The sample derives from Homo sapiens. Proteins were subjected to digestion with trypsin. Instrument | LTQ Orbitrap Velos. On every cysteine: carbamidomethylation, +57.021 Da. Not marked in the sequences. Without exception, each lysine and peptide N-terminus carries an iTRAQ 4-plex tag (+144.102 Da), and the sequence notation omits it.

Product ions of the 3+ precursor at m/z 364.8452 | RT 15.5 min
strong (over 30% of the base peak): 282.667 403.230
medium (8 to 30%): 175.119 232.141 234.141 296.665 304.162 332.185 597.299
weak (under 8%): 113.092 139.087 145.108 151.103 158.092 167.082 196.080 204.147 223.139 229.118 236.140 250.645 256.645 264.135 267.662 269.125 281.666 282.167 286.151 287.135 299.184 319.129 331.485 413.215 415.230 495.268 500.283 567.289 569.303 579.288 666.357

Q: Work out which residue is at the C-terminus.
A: Arginine, written R.

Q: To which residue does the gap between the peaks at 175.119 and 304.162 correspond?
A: The spacing comes out at 129.043. That corresponds to glutamate (E), residue mass 129.043.

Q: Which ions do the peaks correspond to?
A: 145.108 -> whole tag, 158.092 -> y1-NH3, 175.119 -> y1, 204.147 -> a1, 232.141 -> b1, 250.645 -> y4²⁺, 286.151 -> y2-H2O, 287.135 -> y2-NH3, 304.162 -> y2, 332.185 -> p-H3PO4³⁺, 403.230 -> y3, 495.268 -> b4-H3PO4, 500.283 -> y4, 569.303 -> y5-H3PO4, 666.357 -> y6-H3PO4

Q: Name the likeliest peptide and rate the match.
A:
1. SPPS[Phospho]PVER [fairly high]

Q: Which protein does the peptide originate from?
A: A-kinase anchor protein 12 (AKAP12, Q02952), residues 1328 to 1335.

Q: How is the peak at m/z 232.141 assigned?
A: At m/z 232.141: b1, corresponding to the first residue (S), charge 1+.

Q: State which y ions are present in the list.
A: y1, y2, y3 and y4.